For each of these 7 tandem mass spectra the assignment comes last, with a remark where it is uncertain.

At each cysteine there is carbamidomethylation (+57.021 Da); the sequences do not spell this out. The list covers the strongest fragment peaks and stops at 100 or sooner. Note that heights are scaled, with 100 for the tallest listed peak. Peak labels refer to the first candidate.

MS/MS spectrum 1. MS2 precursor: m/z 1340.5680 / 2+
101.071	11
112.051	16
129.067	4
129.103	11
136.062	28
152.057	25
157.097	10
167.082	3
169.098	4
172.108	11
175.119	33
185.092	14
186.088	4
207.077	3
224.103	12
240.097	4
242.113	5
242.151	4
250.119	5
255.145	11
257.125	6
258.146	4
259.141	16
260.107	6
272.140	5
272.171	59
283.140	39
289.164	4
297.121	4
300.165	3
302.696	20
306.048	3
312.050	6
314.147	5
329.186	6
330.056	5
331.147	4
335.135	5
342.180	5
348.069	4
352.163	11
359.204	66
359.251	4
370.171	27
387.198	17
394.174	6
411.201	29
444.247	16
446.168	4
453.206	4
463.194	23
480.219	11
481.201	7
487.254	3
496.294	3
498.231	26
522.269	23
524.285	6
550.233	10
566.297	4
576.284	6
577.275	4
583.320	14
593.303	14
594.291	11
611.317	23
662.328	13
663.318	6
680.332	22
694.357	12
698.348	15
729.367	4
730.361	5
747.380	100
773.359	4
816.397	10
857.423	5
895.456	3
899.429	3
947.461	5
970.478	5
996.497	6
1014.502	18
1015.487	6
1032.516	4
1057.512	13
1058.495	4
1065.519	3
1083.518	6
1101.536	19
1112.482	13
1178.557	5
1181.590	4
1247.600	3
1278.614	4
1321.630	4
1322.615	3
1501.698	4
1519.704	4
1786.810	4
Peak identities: 175.119 y1 +R; 272.171 y2 +P; 359.204 y3 +S; 522.269 y4 +Y; 747.380 y6 +PQ; 1112.482 y9 +PTS[+79.9663]; 185.092 b2 +SP; 242.113 b3 +G; 370.171 b4 +Q; 498.231 b5 +Q; 611.317 b6 +L; 698.348 b7 +S; 255.145 y2-17; 342.180 y3-17; 729.367 y6-18; 730.361 y6-17; 816.397 y7-98; 1014.502 y9-98; 1101.536 y10-98; 1321.630 y12-98; 1519.704 y14-98; 167.082 b2-18; 224.103 b3-18; 352.163 b4-18; 480.219 b5-18; 481.201 b5-17; 593.303 b6-18; 594.291 b6-17; 680.332 b7-18; 157.097 a2; 583.320 a6; 186.088 internal-GQ; 242.151 internal-QL; 257.125 internal-QQ; 283.140 internal-PGQ; 314.147 internal-GQQ; 411.201 internal-PGQQ; 524.285 internal-PGQQL; 101.071 imm. Q
Peptide matches:
  SPGQQLSPTS[+79.9663]PTGYSPTS[+79.9663]PQYSPR [medium]
  SPGQQLSPT[+79.9663]SPTGYSPTS[+79.9663]PQYSPR [very low]
  SPGQQLSPTS[+79.9663]PTGYS[+79.9663]PTSPQYSPR [very low]
These differ only in where the modification sits.

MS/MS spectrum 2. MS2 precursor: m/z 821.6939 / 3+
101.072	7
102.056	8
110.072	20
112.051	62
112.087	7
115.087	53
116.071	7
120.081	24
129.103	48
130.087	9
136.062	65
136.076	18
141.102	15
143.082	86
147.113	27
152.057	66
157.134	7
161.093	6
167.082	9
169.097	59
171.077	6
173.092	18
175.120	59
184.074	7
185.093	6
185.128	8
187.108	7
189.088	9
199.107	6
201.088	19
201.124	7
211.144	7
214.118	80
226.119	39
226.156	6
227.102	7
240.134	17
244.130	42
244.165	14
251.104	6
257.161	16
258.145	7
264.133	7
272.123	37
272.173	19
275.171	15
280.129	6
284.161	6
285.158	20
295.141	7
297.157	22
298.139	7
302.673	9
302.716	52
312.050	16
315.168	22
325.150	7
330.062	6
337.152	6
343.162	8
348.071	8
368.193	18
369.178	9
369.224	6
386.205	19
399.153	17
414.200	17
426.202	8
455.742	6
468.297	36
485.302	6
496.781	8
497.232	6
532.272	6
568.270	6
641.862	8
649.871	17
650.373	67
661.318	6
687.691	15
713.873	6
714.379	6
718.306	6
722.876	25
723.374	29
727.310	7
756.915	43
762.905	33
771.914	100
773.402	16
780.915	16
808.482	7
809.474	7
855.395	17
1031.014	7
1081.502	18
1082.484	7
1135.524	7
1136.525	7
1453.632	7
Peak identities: 147.113 y1 +K; 275.171 y2 +Q; 532.272 y4 +EQ; 661.318 y5 +E; 855.395 y7 +GH; 1081.502 y9 +PE; 143.082 b2 +AA; 214.118 b3 +A; 285.158 b4 +A; 414.200 b5 +E; 129.103 y1-18; 130.087 y1-17; 257.161 y2-18; 258.145 y2-17; 386.205 y3-17; 1453.632 y13-98; 727.310 y13-98^2; 115.087 a2; 226.119 internal-AAT-18; 244.130 internal-AAT; 272.123 internal-AAE; 315.168 internal-AATA; 343.162 internal-AAAE; 101.072 imm. Q; 102.056 imm. E; 110.072 imm. H
Peptide matches:
  AAAAEAATAAITSDS[+79.9663]PEGHEEQQK [medium]
  AAAAEAATAAITS[+79.9663]DSPEGHEEQQK [very low]
  AAAAEAATAAIT[+79.9663]SDSPEGHEEQQK [very low]
These differ only in where the modification sits.

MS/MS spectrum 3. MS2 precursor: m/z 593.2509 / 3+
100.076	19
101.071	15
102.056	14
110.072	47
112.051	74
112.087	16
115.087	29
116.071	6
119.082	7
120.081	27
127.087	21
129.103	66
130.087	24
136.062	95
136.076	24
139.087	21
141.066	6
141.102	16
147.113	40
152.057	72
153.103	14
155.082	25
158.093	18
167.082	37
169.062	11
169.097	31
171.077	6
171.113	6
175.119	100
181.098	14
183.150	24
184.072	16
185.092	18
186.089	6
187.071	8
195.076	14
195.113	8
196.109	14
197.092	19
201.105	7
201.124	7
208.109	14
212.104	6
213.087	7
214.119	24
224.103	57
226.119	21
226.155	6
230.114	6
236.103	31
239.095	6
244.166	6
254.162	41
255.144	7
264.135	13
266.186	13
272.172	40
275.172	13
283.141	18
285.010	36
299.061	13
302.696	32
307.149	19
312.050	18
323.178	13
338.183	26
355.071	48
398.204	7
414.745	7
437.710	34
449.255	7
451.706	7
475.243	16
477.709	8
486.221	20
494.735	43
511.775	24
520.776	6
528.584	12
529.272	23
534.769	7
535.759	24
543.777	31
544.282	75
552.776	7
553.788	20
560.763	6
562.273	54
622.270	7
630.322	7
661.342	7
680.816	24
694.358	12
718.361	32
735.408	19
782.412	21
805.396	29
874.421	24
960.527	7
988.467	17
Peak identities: 147.113 y1 +K; 735.408 y6; 960.527 y8 +PQ; 185.092 b2 +SP; 129.103 y1-18; 130.087 y1-17; 201.124 y2-17; 167.082 b2-18; 101.071 imm. Q; 112.087 imm. R-17; 136.076 imm. Y
Peptide matches:
  SPS[+79.9663]PMS[+79.9663]APQYTRPAK [very low]
  S[+79.9663]PS[+79.9663]PMSAPQYTRPAK [very low]
  S[+79.9663]PSPMS[+79.9663]APQYTRPAK [very low]
These differ only in where the modification sits.

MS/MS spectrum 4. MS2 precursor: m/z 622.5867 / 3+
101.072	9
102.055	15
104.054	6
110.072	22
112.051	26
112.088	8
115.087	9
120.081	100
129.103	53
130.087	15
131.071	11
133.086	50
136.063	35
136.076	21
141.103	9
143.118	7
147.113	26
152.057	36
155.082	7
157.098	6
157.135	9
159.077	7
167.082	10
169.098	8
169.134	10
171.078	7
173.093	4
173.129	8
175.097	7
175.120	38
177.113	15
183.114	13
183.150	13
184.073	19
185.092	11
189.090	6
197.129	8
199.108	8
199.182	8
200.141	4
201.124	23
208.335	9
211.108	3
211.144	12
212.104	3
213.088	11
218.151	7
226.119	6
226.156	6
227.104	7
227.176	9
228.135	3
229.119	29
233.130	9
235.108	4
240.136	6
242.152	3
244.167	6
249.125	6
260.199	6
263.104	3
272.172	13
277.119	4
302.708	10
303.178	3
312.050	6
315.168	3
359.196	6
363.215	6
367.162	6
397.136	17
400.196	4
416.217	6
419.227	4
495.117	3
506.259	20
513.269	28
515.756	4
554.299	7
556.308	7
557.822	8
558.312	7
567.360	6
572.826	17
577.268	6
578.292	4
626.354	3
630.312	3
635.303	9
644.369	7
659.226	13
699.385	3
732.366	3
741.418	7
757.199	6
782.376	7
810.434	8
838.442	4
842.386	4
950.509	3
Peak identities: 147.113 y1 +K; 218.151 y2 +A; 419.227 y4 +SN; 506.259 y5 +S; 635.303 y6 +E; 782.376 y7 +F; 229.119 b2 +VE; 129.103 y1-18; 130.087 y1-17; 200.141 y2-18; 315.168 y3-17; 211.108 b2-18; 201.124 a2; 495.117 internal-PDS[+79.9663]D; 102.055 imm. E; 120.081 imm. F
Peptide matches:
  VEVPDS[+79.9663]DFDFESSNAK [fairly high]

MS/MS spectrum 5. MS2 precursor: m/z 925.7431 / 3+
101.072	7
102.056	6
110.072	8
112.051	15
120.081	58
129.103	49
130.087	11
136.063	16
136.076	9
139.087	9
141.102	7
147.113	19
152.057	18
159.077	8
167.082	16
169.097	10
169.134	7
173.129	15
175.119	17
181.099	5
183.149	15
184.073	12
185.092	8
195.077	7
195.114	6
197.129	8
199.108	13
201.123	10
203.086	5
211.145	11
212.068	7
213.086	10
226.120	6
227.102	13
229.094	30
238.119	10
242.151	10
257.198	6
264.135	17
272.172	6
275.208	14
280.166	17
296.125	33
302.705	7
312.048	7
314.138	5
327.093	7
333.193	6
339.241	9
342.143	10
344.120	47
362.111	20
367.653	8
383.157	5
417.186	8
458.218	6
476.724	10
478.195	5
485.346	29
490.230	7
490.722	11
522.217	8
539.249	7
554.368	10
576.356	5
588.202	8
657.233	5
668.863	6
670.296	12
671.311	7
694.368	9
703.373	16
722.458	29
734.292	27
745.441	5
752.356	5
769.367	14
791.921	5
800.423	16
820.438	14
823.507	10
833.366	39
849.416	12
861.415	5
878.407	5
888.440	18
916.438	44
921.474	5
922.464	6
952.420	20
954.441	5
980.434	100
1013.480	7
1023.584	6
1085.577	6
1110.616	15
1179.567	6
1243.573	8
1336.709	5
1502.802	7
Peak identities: 147.113 y1 +K; 275.208 y2 +K; 485.346 y4 +PL; 820.438 y7 +PAS[+79.9663]; 921.474 y8 +T; 522.217 b4; 734.292 b6 +PD; 367.653 b6^2; 833.366 b7 +V; 417.186 b7^2; 980.434 b8 +F; 490.722 b8^2; 539.249 b9^2 +P; 129.103 y1-18; 130.087 y1-17; 257.198 y2-18; 554.368 y5-98; 722.458 y7-98; 823.507 y8-98; 1023.584 y10-98; 1110.616 y11-98; 1336.709 y13-98; 668.863 y13-98^2; 752.356 y14-98^2; 849.416 y16-98^2; 458.218 b4-64; 670.296 b6-64; 769.367 b7-64; 916.438 b8-64; 1243.573 b11-98; 339.241 internal-PLK; 362.111 internal-PPS[+79.9663]; 102.056 imm. E; 120.081 imm. F
Peptide matches:
  M[+15.9949]MSRPDVFPPS[+79.9663]PESAETPAS[+79.9663]PLKK [low]
  MM[+15.9949]SRPDVFPPS[+79.9663]PESAETPAS[+79.9663]PLKK [low]
These differ only in where the modification sits.

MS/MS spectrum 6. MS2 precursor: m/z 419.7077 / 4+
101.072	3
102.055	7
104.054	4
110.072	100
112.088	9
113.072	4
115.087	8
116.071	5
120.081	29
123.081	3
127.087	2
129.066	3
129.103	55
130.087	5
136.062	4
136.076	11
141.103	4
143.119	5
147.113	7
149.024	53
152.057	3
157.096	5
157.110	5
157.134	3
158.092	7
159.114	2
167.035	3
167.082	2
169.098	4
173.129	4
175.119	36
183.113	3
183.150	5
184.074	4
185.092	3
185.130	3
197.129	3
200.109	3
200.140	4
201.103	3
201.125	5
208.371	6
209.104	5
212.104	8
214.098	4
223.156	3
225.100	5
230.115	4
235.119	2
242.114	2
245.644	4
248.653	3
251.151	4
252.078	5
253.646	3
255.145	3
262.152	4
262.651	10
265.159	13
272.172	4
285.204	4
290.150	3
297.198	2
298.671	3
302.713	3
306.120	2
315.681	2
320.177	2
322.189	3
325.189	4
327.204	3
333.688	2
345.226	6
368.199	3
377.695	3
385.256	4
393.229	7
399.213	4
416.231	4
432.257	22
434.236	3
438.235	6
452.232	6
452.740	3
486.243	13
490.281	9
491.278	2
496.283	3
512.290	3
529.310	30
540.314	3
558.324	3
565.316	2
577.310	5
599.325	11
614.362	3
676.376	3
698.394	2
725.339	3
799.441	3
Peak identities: 175.119 y1 +R; 345.226 y3 +GI; 432.257 y4 +S; 529.310 y5 +P; 265.159 y5^2; 333.688 y6^2 +H; 285.204 b2 +RK; 157.110 y1-18; 158.092 y1-17; 242.114 internal-PSG; 325.189 internal-PNL; 104.054 imm. M; 110.072 imm. H; 112.088 imm. R-17
Peptide matches:
  RKS[+79.9663]SM[+15.9949]PNLHPSGIR [low]
  RKSS[+79.9663]M[+15.9949]PNLHPSGIR [low]
These differ only in where the modification sits.

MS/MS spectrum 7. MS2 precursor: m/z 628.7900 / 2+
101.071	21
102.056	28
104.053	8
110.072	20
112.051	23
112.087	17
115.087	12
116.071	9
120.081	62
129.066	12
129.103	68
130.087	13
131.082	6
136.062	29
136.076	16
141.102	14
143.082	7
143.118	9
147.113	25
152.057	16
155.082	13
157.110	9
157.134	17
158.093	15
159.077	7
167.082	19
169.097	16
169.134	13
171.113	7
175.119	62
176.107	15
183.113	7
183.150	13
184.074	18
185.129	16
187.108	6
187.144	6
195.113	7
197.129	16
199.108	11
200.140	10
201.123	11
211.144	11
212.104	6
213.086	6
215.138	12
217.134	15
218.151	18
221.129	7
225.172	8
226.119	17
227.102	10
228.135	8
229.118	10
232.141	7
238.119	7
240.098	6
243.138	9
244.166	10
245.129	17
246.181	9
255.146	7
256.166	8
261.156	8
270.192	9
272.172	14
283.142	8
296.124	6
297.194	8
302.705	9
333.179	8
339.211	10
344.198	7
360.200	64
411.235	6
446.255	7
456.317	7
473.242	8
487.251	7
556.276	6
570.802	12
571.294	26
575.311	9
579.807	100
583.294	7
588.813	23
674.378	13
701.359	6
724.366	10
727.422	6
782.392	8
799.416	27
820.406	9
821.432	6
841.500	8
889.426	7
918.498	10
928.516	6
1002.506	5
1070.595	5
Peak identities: 175.119 y1 +R; 232.141 y2 +G; 360.200 y3 +Q; 820.406 y7; 270.192 b2 +RL; 157.110 y1-18; 158.093 y1-17; 889.426 y8-98; 1002.506 y9-98; 339.211 b3-98; 799.416 b7-98; 579.807 parent-98^2; 101.071 imm. Q; 104.053 imm. M; 112.087 imm. R-17
Peptide matches:
  RLS[+79.9663]TIMDQGR [fairly high]

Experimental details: The sample comes from Neurospora crassa. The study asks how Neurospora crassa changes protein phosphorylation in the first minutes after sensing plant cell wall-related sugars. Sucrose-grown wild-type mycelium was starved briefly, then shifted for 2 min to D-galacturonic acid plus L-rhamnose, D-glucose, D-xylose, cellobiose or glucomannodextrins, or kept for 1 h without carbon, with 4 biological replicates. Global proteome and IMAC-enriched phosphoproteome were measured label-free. Proteins were cut into peptides with trypsin. Instrument | Q Exactive.